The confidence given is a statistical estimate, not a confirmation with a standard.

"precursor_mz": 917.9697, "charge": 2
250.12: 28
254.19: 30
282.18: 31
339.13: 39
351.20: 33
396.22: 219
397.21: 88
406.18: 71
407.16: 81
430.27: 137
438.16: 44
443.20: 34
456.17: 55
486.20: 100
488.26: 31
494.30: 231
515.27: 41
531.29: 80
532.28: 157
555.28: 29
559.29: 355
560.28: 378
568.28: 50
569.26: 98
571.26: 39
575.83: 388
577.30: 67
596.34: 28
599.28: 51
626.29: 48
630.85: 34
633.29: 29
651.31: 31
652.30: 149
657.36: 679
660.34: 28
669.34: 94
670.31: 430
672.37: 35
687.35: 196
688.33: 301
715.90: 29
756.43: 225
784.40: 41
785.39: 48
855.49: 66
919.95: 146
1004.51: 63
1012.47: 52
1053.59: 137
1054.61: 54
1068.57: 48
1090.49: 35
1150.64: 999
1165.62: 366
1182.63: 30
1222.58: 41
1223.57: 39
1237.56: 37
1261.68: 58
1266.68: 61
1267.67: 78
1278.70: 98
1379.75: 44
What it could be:
#1 DGPN(deam)ALTPPPTTPEWIK	80%
Identified fragments: 672.37 y5, 1068.57 y9, 1165.62 y10, 1266.68 y11, 1379.75 y12, 456.17 b5, 569.26 b6, 670.31 b7, 438.16 b5-H2O, 652.30 b7-H2O, 1267.67 y11 isotope

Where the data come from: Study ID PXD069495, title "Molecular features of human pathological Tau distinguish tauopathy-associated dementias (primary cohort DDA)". The sample is from Homo sapiens. Experimental condition: material: cerebral cortex; clinical group: chronic traumatic encephalopathy; extract: sarkosyl-insoluble fraction. The protease here was trypsin. Acquisition instrument: timsTOF Pro.